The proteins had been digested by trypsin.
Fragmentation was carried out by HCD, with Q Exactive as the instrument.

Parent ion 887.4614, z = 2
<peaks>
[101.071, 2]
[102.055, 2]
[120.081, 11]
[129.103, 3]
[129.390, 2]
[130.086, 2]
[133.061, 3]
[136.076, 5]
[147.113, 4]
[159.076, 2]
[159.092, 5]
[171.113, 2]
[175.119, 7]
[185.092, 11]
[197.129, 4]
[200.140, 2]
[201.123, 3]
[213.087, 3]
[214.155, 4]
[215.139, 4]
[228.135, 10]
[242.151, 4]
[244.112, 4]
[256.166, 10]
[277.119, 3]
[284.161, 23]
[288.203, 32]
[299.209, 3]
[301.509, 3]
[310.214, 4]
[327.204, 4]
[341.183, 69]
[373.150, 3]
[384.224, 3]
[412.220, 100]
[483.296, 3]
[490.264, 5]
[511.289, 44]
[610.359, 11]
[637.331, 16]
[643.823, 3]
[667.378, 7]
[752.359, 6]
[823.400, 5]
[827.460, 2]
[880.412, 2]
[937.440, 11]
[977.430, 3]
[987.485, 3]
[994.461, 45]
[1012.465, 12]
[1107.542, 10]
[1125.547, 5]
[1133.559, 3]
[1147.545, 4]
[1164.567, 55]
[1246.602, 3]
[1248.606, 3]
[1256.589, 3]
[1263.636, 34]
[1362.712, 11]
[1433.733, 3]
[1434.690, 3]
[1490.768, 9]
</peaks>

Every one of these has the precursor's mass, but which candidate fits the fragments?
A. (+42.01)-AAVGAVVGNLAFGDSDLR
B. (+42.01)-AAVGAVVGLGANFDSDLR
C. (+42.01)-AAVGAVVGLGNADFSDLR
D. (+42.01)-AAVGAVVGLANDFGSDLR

Selected: C, (+42.01)-AAVGAVVGLGNADFSDLR.

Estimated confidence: 0.99
Ions assigned:
- 175.119: y1
- 288.203: y2
- 490.264: y4
- 637.331: y5
- 752.359: y6
- 823.400: y7
- 937.440: y8
- 994.461: y9
- 1107.542: y10
- 1164.567: y11
- 1263.636: y12
- 1362.712: y13
- 1433.733: y14
- 1490.768: y15
- 185.092: b2
- 284.161: b3
- 341.183: b4
- 412.220: b5
- 511.289: b6
- 610.359: b7
- 667.378: b8
- 977.430: y9-NH3
- 1147.545: y11-NH3
- 1246.602: y12-NH3
- 256.166: a3
- 384.224: a5
- 483.296: a6
- 171.113: internal AV
- 228.135: internal AVG
- 327.204: internal VGAV
- 120.081: imm(F)